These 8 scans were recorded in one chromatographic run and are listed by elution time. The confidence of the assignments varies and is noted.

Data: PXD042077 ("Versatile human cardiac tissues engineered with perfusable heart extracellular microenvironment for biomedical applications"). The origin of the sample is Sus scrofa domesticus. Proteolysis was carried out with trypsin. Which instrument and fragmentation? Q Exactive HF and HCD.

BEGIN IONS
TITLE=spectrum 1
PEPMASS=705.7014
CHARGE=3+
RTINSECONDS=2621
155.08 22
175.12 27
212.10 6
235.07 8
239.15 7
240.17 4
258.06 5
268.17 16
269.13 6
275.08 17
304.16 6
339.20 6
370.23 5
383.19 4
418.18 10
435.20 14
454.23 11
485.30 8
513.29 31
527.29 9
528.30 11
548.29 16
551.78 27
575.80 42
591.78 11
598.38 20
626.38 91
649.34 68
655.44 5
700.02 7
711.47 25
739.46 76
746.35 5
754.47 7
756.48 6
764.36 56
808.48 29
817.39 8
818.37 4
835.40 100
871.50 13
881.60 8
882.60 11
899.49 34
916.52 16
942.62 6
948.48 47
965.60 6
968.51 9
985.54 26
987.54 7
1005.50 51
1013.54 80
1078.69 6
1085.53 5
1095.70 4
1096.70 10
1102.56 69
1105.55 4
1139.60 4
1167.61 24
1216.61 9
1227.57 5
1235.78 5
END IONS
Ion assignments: [(175.12, "y1 +R"), (304.16, "y2 +E"), (435.20, "y3 +M"), (548.29, "y4 +I"), (649.34, "y5 +T"), (764.36, "y6 +D"), (835.40, "y7 +A"), (948.48, "y8 +L"), (1005.50, "y9 +G"), (1102.56, "y10 +P"), (551.78, "y10^2+"), (1216.61, "y11 +N"), (513.29, "b3 +[Carbamidomethyl]-RWL"), (626.38, "b4 +L"), (739.46, "b5 +L"), (370.23, "b5^2+"), (899.49, "b6 +C[Carbamidomethyl]"), (1013.54, "b7 +N"), (1167.61, "b9 +PG"), (418.18, "y3-NH3"), (746.35, "y6-H2O"), (817.39, "y7-H2O"), (818.37, "y7-NH3"), (1085.53, "y10-NH3"), (575.80, "b9-NH3^2+"), (485.30, "a3"), (598.38, "a4"), (711.47, "a5"), (871.50, "a6"), (985.54, "a7"), (700.02, "p-NH3^3+"), (155.08, "PG internal"), (212.10, "NP internal"), (268.17, "PGL internal"), (269.13, "NPG internal"), (275.08, "C[Carbamidomethyl]N internal"), (339.20, "PGLA internal"), (454.23, "PGLAD internal")]
Possible identities:
1) [Carbamidomethyl]-RWLLLC[Carbamidomethyl]NPGLADTIMER, 0.70
2) anything else, 0.30

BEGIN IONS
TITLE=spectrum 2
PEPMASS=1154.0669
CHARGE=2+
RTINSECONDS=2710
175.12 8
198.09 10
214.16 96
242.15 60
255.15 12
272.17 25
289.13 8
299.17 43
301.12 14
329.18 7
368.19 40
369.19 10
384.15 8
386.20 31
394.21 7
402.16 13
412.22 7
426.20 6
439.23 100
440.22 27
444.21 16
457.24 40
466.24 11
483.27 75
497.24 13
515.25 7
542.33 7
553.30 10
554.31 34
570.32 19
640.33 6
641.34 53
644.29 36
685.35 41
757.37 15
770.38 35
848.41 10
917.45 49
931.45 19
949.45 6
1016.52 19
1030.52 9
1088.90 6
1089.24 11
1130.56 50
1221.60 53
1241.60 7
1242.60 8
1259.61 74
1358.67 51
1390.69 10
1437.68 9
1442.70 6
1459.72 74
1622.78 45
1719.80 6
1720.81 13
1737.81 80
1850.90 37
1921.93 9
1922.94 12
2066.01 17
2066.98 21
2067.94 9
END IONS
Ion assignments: [(175.12, "y1 +R"), (272.17, "y2 +P"), (483.27, "y4 +PN"), (554.31, "y5 +A"), (641.34, "y6 +S"), (770.38, "y7 +E"), (917.45, "y8 +F"), (1016.52, "y9 +V"), (1130.56, "y10 +N"), (1259.61, "y11 +E"), (1358.67, "y12 +V"), (1459.72, "y13 +T"), (1622.78, "y14 +Y"), (1737.81, "y15 +D"), (1850.90, "y16 +I"), (242.15, "b2 +[Carbamidomethyl]-AL"), (299.17, "b3 +G"), (386.20, "b4 +S"), (457.24, "b5 +A"), (570.32, "b6 +I"), (685.35, "b7 +D"), (848.41, "b8 +Y"), (1390.69, "b13"), (1921.93, "b18"), (255.15, "y2-NH3"), (369.19, "y3-NH3"), (466.24, "y4-NH3"), (1241.60, "y11-H2O"), (1442.70, "y13-NH3"), (1719.80, "y15-H2O"), (368.19, "b4-H2O"), (439.23, "b5-H2O"), (931.45, "b9-H2O"), (1030.52, "b10-H2O"), (214.16, "a2"), (542.33, "a6"), (329.18, "LGSA internal"), (444.21, "TVEN internal"), (1242.60, "y11-H2O isotope"), (1720.81, "y15-H2O isotope"), (1922.94, "b18 isotope")]
Possible identities:
1) [Carbamidomethyl]-ALGSAIDYTVENVFESAPNPR, 0.70
2) anything else, 0.30

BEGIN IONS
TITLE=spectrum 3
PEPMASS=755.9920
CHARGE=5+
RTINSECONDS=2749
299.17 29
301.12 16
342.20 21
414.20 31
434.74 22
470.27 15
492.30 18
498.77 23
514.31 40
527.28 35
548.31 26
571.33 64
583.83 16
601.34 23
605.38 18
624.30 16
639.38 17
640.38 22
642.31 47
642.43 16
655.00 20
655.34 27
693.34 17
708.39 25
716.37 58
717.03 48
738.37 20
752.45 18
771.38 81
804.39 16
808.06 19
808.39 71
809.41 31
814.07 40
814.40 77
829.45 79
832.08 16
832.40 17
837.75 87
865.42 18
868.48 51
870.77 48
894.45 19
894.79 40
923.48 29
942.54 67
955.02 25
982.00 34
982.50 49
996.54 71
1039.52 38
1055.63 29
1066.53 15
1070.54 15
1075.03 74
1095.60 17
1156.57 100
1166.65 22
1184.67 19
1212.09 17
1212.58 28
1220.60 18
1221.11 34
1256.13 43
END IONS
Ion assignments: [(514.31, "y4"), (708.39, "y5 +H[Carbamidomethyl]"), (923.48, "y7 +NT"), (1070.54, "y8 +F"), (982.00, "y15^2+"), (655.00, "y15^3+"), (1039.52, "y16^2+ +D"), (1075.03, "y17^2+ +A"), (717.03, "y17^3+"), (1156.57, "y18^2+ +Y"), (771.38, "y18^3+"), (1220.60, "y19^2+ +Q"), (814.07, "y19^3+"), (1256.13, "y20^2+ +A"), (837.75, "y20^3+"), (870.77, "y21^3+ +V"), (894.45, "y22^3+ +A"), (342.20, "b3 +LDI"), (527.28, "b5 +GQ"), (642.31, "b6 +D"), (868.48, "b8 +LI"), (996.54, "b9 +Q"), (1095.60, "b10 +V"), (1166.65, "b11 +A"), (1066.53, "y17-NH3^2+"), (1212.09, "y19-NH3^2+"), (624.30, "b6-H2O"), (738.37, "b7-NH3"), (299.17, "IGQ internal"), (301.12, "GQD internal"), (414.20, "DIGQ internal"), (655.34, "y15^3+ isotope"), (814.40, "y19^3+ isotope"), (894.79, "y22^3+ isotope"), (982.50, "y15^2+ isotope"), (1212.58, "y19-NH3^2+ isotope"), (1221.11, "y19^2+ isotope")]
Possible identities:
1) LDIGQDLIQVAVAQYADTVRPEFYFNTH[Carbamidomethyl]PNKR, 0.65
2) LDIGQDLIQVAVAQYADTVRPEFYFNTHPNK[Carbamidomethyl]R, 0.10
3) anything else, 0.25

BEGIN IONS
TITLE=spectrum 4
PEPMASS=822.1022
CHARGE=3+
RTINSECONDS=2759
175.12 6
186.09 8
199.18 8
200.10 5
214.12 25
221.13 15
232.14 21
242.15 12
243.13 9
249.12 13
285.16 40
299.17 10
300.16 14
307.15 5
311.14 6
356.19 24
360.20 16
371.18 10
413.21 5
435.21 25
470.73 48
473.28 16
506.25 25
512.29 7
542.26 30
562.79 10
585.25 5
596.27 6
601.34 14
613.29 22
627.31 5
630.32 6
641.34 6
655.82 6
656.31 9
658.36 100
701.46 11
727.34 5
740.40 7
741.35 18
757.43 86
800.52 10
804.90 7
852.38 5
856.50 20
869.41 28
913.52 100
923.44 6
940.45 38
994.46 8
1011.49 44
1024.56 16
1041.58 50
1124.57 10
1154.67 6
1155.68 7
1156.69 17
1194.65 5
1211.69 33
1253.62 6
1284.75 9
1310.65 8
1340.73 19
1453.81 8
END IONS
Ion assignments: [(175.12, "y1 +R"), (232.14, "y2 +G"), (360.20, "y3 +Q"), (473.28, "y4 +L"), (601.34, "y5 +Q"), (658.36, "y6 +G"), (757.43, "y7 +V"), (856.50, "y8 +V"), (913.52, "y9 +G"), (1041.58, "y10 +Q"), (1154.67, "y11 +L"), (1211.69, "y12 +G"), (1340.73, "y13 +E"), (1453.81, "y14 +L"), (214.12, "b2 +[Carbamidomethyl]-VG"), (285.16, "b3 +A"), (356.19, "b4 +A"), (413.21, "b5 +G"), (542.26, "b6 +E"), (613.29, "b7 +A"), (741.35, "b8 +Q"), (869.41, "b9 +Q"), (940.45, "b10 +A"), (1011.49, "b11 +A"), (1124.57, "b12 +L"), (1253.62, "b13 +E"), (1310.65, "b14 +G"), (641.34, "y6-NH3"), (740.40, "y7-NH3"), (1024.56, "y10-NH3"), (1194.65, "y12-NH3"), (852.38, "b9-NH3"), (994.46, "b11-NH3"), (186.09, "QG internal"), (200.10, "AQ internal"), (242.15, "LQ internal"), (243.13, "LE internal"), (299.17, "GLQ internal"), (300.16, "LEG internal"), (1155.68, "y11 isotope")]
Possible identities:
1) [Carbamidomethyl]-VGAAGEAQQAALEGLQGVVGQLQGR, 0.40
2) anything else, 0.60

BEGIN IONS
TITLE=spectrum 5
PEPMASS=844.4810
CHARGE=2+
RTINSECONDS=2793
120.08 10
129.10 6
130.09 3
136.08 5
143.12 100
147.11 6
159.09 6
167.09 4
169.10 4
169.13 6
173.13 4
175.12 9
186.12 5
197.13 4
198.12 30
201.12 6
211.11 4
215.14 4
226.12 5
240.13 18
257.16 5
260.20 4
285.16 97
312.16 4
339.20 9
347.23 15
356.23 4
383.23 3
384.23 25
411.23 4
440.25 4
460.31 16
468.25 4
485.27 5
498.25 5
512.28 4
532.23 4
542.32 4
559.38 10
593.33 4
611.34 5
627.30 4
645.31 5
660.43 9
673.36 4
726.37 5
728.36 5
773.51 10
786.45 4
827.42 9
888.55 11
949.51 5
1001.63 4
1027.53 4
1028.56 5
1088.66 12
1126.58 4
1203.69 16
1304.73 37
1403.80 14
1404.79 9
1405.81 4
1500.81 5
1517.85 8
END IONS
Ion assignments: [(147.11, "y1 +K"), (260.20, "y2 +I"), (347.23, "y3 +S"), (460.31, "y4 +L"), (559.38, "y5 +V"), (660.43, "y6 +T"), (773.51, "y7 +L"), (888.55, "y8 +D"), (1001.63, "y9 +L"), (1088.66, "y10 +S"), (1203.69, "y11 +D"), (1304.73, "y12 +T"), (1403.80, "y13 +V"), (1517.85, "y14 +N"), (285.16, "b2 +[Carbamidomethyl]-IN"), (384.23, "b3 +V"), (485.27, "b4 +T"), (129.10, "y1-H2O"), (130.09, "y1-NH3"), (593.33, "y11-H2O^2+"), (1500.81, "y14-NH3"), (468.25, "b4-NH3"), (143.12, "a1"), (257.16, "a2"), (356.23, "a3"), (173.13, "VT-CO internal"), (197.13, "LT-H2O internal"), (201.12, "VT internal"), (215.14, "LT internal")]
Possible identities:
1) [Carbamidomethyl]-INVTDSLDLTVLSIK, 0.85
2) anything else, 0.15

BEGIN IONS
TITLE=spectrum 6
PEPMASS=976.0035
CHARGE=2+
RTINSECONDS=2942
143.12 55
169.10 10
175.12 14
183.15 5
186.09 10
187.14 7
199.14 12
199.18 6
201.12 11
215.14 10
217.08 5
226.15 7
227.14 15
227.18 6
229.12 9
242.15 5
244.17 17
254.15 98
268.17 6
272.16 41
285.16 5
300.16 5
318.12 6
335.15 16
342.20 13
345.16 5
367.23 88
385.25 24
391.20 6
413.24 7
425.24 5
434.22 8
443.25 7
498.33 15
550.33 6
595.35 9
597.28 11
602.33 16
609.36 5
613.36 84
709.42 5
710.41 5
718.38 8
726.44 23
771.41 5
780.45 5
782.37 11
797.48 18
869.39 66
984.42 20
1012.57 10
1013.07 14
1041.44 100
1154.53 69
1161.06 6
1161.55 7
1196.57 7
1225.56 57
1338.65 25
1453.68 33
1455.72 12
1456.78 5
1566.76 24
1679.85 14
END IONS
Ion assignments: [(175.12, "y1 +R"), (335.15, "y2 +C[Carbamidomethyl]"), (434.22, "y3 +V"), (597.28, "y4 +Y"), (782.37, "y6 +GQ"), (869.39, "y7 +S"), (984.42, "y8 +D"), (1041.44, "y9 +G"), (1154.53, "y10 +L"), (1225.56, "y11 +A"), (1338.65, "y12 +L"), (1453.68, "y13 +D"), (1566.76, "y14 +L"), (1679.85, "y15 +I"), (272.16, "b2 +[Carbamidomethyl]-LT"), (385.25, "b3 +I"), (498.33, "b4 +L"), (613.36, "b5 +D"), (726.44, "b6 +L"), (797.48, "b7 +A"), (318.12, "y2-NH3"), (254.15, "b2-H2O"), (367.23, "b3-H2O"), (595.35, "b5-H2O"), (143.12, "a1"), (244.17, "a2"), (186.09, "GQ internal"), (187.14, "TI-CO internal"), (199.18, "IL-CO internal"), (201.12, "LD-CO internal"), (215.14, "TI internal"), (227.18, "IL internal"), (229.12, "LD internal"), (242.15, "ALG internal"), (300.16, "DLA internal"), (342.20, "ILD internal"), (391.20, "QYV internal"), (413.24, "LDLA internal"), (443.25, "TILD internal")]
Possible identities:
1) [Carbamidomethyl]-LTILDLALGDSGQYVC[Carbamidomethyl]R, 0.65
2) anything else, 0.35

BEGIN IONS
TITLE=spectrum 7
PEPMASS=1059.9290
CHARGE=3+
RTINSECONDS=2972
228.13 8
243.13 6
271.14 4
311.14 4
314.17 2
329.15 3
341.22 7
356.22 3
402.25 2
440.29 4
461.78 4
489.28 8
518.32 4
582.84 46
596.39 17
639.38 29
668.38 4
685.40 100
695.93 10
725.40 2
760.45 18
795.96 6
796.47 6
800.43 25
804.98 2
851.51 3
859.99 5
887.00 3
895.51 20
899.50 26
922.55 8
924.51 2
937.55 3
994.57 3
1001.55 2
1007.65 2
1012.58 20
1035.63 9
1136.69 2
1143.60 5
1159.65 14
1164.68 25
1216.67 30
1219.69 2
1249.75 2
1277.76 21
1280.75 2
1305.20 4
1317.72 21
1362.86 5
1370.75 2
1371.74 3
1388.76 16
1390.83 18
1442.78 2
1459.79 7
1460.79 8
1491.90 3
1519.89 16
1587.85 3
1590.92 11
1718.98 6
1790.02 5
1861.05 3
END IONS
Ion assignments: [(402.25, "y3 +NLR"), (489.28, "y4 +S"), (685.40, "y6 +PV"), (800.43, "y7 +D"), (899.50, "y8 +V"), (1012.58, "y9 +I"), (1159.65, "y10 +F"), (1216.67, "y11 +G"), (1317.72, "y12 +T"), (1388.76, "y13 +A"), (1459.79, "y14 +A"), (1587.85, "y15 +Q"), (228.13, "b2 +[Carbamidomethyl]-IG"), (341.22, "b3 +L"), (440.29, "b4 +V"), (596.39, "b5 +R"), (851.51, "b8 +PGT"), (922.55, "b9 +A"), (461.78, "b9^2+"), (1035.63, "b10 +L"), (518.32, "b10^2+"), (1164.68, "b11 +E"), (582.84, "b11^2+"), (1277.76, "b12 +L"), (639.38, "b12^2+"), (1390.83, "b13 +L"), (695.93, "b13^2+"), (1519.89, "b14 +E"), (760.45, "b14^2+"), (1590.92, "b15 +A"), (795.96, "b15^2+"), (1718.98, "b16 +Q"), (859.99, "b16^2+"), (1790.02, "b17 +A"), (895.51, "b17^2+"), (1861.05, "b18 +A"), (668.38, "y6-NH3"), (994.57, "y9-H2O"), (1370.75, "y13-H2O"), (1371.74, "y13-NH3"), (887.00, "b17-NH3^2+"), (1001.55, "b20-NH3^2+"), (1362.86, "a13"), (1491.90, "a14"), (243.13, "LE internal"), (271.14, "AQA internal"), (311.14, "EAQ-H2O internal"), (314.17, "ALE internal"), (329.15, "EAQ internal"), (356.22, "LEL internal"), (796.47, "b15^2+ isotope"), (1460.79, "y14 isotope")]
Possible identities:
1) [Carbamidomethyl]-IGLVRPGTALELLEAQAATGFIVDPVSNLR, 0.50
2) anything else, 0.50

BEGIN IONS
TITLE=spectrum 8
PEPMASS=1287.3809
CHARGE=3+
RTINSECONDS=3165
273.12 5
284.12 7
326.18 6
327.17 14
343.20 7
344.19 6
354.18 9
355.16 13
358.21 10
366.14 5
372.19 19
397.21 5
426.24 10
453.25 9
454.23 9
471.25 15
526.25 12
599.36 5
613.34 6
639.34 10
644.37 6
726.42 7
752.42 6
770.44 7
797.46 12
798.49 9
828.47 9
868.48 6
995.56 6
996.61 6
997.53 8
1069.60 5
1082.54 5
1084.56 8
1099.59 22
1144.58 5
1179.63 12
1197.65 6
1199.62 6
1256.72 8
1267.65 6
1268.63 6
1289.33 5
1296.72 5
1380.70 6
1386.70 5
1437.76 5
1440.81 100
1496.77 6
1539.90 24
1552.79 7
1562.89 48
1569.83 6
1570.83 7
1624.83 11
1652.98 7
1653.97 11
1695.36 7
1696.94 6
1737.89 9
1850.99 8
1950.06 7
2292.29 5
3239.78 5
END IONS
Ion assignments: [(644.37, "y6"), (1256.72, "y12"), (1440.81, "y14 +PS"), (1539.90, "y15 +V"), (770.44, "y15^2+"), (1652.98, "y16 +I"), (1296.72, "y25^2+"), (273.12, "b3 +QSG"), (372.19, "b4 +V"), (471.25, "b5 +V"), (828.47, "b8 +PFI"), (1069.60, "b10 +LQ"), (1569.83, "b15"), (354.18, "b4-H2O"), (355.16, "b4-NH3"), (453.25, "b5-H2O"), (454.23, "b5-NH3"), (1437.76, "b14-NH3"), (1552.79, "b15-NH3"), (344.19, "a4"), (284.12, "ADP internal"), (343.20, "SGVV internal"), (358.21, "PFI internal"), (526.25, "PGELE internal"), (599.36, "PFILQ internal"), (639.34, "PGELEL internal"), (1570.83, "b15 isotope"), (1653.97, "y16 isotope")]
Possible identities:
1) QSGVVPFILQAKN[Deamidated]ADPGELELIVPSPAFILAAESLPK, 0.80
2) QSGVVPFILQ[Deamidated]AKNADPGELELIVPSPAFILAAESLPK, 0.05